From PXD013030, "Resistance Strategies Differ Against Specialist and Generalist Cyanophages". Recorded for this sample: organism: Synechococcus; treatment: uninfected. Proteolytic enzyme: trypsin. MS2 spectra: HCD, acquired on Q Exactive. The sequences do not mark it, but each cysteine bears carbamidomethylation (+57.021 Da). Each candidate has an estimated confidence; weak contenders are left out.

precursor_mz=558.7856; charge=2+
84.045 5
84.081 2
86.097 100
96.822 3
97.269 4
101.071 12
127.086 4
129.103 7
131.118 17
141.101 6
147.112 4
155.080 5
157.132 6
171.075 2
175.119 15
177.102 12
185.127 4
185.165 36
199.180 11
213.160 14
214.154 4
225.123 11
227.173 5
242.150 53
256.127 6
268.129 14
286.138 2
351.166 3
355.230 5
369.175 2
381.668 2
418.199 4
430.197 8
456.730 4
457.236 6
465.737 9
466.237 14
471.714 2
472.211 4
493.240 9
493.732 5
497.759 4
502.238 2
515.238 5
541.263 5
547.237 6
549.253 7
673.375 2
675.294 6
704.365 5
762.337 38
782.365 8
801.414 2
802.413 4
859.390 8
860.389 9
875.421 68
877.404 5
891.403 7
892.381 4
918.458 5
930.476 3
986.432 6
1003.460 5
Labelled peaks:
y1+ +R 175.119
y3+ +QD 418.199
y4+ +E 547.237
y5+ +Q 675.294
y6+ +S 762.337
y6++ 381.668
y7+ +L 875.421
y8+ +Q 1003.460
y8++ 502.238
b2+ +IQ 242.150
b3+ +L 355.230
y8-NH3+ 986.432
y8-H2O++ 493.240
y8-NH3++ 493.732
b2-NH3+ 225.123
a2+ 214.154
internal-QLSQ 457.236
imm. E-H2O 84.045
imm. L/I 86.097
imm. Q 101.071
Interpretation: IQLSQEQDR
Match confidence: 99%
Modified residues: none; Elemental formula: C45H77N15O18; Error: -0.4 ppm; Intensity explained: 55%; Bond coverage: 7 of 8; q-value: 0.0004; Stretches of unproven order: Q7-D8